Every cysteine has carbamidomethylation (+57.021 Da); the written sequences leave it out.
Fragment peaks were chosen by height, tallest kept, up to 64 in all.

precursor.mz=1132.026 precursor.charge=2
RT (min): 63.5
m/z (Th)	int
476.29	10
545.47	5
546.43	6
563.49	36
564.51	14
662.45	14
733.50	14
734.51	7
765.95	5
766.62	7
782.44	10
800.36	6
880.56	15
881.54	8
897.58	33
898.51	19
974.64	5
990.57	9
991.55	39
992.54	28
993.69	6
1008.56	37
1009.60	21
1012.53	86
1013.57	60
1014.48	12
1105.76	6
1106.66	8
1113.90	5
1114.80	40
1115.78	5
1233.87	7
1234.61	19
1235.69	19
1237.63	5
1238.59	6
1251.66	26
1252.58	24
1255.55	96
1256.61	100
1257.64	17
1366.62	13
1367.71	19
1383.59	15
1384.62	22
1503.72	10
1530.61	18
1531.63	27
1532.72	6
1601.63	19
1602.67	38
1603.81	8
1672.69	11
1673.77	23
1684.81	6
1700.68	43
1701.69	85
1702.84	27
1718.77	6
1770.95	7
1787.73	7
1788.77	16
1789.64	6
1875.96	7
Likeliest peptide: [-17.0265]-QWQLSRDDQDQFAVSSQNK
Estimated confidence: almost certain, 99%
Elemental formula: C96H143N29O35
Explained intensity: 61%
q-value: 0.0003
Order taken from the database: Q1-R6, Q9-D10, S16-K19
Marked peaks: 476.29 = y_4; 545.47 = y_5-18; 546.43 = y_5-17; 563.49 = y_5; 564.51 = y_5 iso1; 662.45 = y_6; 733.50 = y_7; 734.51 = y_7 iso1; 765.95 = b_12(2+); 782.44 = b_6; 880.56 = y_8; 881.54 = y_8 iso1; 897.58 = b_7; 898.51 = b_7 iso1; 974.64 = y_17-18(2+); 990.57 = y_9-18; 991.55 = y_9-17; 992.54 = y_9-17 iso1; 1008.56 = y_9; 1009.60 = y_9 iso1; 1012.53 = b_8; 1013.57 = b_8 iso1; 1105.76 = y_10-18; 1106.66 = y_10-17; 1234.61 = y_11-17; 1235.69 = y_11-17 iso1; 1237.63 = b_10-18; 1238.59 = b_10-17; 1251.66 = y_11; 1252.58 = y_11 iso1; 1255.55 = b_10; 1366.62 = y_12 or b_11-17; 1383.59 = b_11; 1530.61 = b_12; 1601.63 = b_13; 1700.68 = b_14; 1770.95 = b_15-17; 1787.73 = b_15

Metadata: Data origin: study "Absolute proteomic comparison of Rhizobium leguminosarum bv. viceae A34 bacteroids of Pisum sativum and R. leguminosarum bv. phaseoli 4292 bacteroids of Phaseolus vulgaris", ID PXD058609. Sample conditions: material: root nodule bacteroids. Proteins were subjected to digestion with trypsin. Acquisition details: instrument LTQ Orbitrap, fragmentation CID. Low-resolution MS/MS; allow 0.5 m/z on fragment masses.